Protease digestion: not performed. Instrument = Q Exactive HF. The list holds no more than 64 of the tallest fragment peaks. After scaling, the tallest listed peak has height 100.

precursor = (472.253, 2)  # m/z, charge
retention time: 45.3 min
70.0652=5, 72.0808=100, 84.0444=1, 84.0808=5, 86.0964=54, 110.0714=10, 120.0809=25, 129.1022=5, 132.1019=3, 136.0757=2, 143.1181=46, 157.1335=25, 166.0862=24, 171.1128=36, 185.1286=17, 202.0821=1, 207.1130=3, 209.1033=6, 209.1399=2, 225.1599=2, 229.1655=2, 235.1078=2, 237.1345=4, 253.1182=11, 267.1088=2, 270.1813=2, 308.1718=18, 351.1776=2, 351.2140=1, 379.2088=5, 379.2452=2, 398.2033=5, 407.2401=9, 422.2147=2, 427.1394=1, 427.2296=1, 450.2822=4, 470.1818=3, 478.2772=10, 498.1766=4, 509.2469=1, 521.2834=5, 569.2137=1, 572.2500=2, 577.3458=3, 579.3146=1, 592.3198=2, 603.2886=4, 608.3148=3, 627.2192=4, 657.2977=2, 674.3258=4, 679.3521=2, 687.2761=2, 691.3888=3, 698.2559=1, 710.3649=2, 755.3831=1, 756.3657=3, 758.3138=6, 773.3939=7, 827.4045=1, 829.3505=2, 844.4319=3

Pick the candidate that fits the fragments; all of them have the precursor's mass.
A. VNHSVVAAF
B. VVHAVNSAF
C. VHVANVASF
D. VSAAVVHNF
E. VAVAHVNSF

Candidate E. The counts of b and y ions that match are 3 for A, 4 for B, 8 for C, 4 for D and 11 for E.

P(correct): 99%
Identified fragments:
imm V	72.0808
a2	143.1181
b2	171.1128
imm F	120.0809
y1	166.0862
internal VAH	308.1718
y2	253.1182
b5	478.2772
imm H	110.0714
internal VAHV	407.2401
y7	773.3939
internal AH	209.1033
internal AVAH	379.2088
internal HV	237.1345
a5	450.2822
y6	674.3258
y5	603.2886
b6	577.3458
b7	691.3888
y8	844.4319
y7-NH3	756.3657
y2-H2O	235.1078
b3	270.1813
internal AHVN	422.2147
internal HV-CO	209.1399
internal HVN	351.1776
y6-NH3	657.2977
internal NS	202.0821
y7-H2O	755.3831
y8-NH3	827.4045
Probable co-eluting peptide: LAADCAHEL (2+), giving y1 132.1019, b2 185.1286, y3 398.2033, y5 572.2500, y6 687.2761, y7 758.3138, y8 829.3505